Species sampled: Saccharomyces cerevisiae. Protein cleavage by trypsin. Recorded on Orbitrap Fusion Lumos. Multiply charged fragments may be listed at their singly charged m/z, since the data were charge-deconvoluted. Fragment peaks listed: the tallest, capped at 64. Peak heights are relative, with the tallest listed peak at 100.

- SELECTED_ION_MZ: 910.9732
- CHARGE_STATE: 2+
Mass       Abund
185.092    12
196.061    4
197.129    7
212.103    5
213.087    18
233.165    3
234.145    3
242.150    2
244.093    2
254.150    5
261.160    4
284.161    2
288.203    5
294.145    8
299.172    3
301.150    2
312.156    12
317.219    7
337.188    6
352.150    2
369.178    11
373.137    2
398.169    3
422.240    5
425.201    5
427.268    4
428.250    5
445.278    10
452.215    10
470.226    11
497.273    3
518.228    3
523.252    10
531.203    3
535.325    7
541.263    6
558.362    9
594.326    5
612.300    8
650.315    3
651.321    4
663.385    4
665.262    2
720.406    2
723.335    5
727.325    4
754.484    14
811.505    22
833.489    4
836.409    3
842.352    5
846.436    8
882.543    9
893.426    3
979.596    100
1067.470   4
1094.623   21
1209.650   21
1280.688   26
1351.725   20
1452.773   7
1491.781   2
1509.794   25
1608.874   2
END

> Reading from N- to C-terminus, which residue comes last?
Lysine, i.e. K.

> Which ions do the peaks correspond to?
a2	185.092
internal-PV	197.129
b2	213.087
internal-IQ	242.150
internal-PVG	254.150
a3	284.161
b3-H2O	294.145
internal-IQG	299.172
internal-GTAA	301.150
b3	312.156
y3	317.219
b4	369.178
internal-AADD	373.137
internal-PAGPV	422.240
y4-H2O	427.268
y4-NH3	428.250
y4	445.278
b5-H2O	452.215
b5	470.226
internal-PVGTAA	497.273
b6-H2O	523.252
internal-PAGPVI	535.325
b6	541.263
y5	558.362
b7	612.300
b8	727.325
y7	754.484
y8	811.505
b9	842.352
y9	882.543
y10	979.596
b12	1067.470
y11	1094.623
y12	1209.650
y13	1280.688
y14	1351.725
y15	1452.773
y16-H2O	1491.781
y16	1509.794
y17	1608.874

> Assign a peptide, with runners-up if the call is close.
DPVGTAADDPAGPVIQGIK 99%

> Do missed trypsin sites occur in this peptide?
There are none.

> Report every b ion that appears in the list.
b2, b3, b4, b5, b6, b7, b8, b9 and b12.

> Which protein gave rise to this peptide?
Delta-aminolevulinic acid dehydratase (HEM2, P05373), residues 99 to 117.